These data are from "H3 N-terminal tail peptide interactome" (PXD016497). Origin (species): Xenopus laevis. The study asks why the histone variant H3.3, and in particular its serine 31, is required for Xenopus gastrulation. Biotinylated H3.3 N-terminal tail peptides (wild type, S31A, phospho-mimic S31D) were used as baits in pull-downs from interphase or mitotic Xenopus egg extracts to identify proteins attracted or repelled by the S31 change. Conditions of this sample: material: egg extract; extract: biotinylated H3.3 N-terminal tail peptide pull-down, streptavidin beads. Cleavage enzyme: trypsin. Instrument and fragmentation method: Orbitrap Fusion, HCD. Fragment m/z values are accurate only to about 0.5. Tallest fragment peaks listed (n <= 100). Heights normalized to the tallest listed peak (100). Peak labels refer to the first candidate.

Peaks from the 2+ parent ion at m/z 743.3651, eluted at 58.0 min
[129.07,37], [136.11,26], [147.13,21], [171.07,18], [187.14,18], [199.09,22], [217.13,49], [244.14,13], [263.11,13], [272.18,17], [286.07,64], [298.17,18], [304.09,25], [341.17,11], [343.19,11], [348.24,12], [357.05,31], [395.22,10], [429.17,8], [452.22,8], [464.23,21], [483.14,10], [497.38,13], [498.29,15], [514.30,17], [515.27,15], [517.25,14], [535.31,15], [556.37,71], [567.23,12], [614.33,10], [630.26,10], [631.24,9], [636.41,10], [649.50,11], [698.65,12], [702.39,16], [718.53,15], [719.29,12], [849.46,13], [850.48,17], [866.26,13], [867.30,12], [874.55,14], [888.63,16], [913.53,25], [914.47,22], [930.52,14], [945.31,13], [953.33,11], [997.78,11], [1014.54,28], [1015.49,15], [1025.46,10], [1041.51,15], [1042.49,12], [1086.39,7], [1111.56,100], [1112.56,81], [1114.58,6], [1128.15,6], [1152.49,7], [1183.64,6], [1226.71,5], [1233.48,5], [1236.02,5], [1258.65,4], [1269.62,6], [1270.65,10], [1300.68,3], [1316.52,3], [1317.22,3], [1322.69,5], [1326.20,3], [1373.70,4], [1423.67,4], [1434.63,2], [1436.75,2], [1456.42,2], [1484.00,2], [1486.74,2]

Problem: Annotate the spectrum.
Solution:
- y1-H2O, 129.07
- y1, 147.13
- b2-H2O, 199.09
- b2, 217.13
- b3-H2O, 286.07
- b3, 304.09
- b4-H2O, 357.05
- y4, 464.23
- y5-H2O, 517.25
- y5, 535.31
- y11²⁺, 556.37
- b7, 630.26
- y9, 913.53
- y10, 1014.54
- y10 isotope, 1015.49
- y11, 1111.56
- y11 isotope, 1112.56
- b12-NH3, 1152.49
- b13, 1226.71
- y13, 1269.62
- b14-NH3, 1322.69

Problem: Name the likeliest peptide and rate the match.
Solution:
* TDSAPTGSSFAFGLK (prob. 0.99)

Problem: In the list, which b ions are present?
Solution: b2, b3, b7 and b13.

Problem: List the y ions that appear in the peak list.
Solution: y1, y4, y5, y9, y10, y11 and y13.

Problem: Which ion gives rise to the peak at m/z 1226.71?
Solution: Peak at m/z 1226.71, assigned b13: the first 13 residues (TDSAPTGSSFAFG), charge 1+.

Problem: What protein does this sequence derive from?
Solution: Nuclear pore complex protein Nup153 (nup153, Q640Z6), residues 1123 to 1137 (shared; other genes: 3).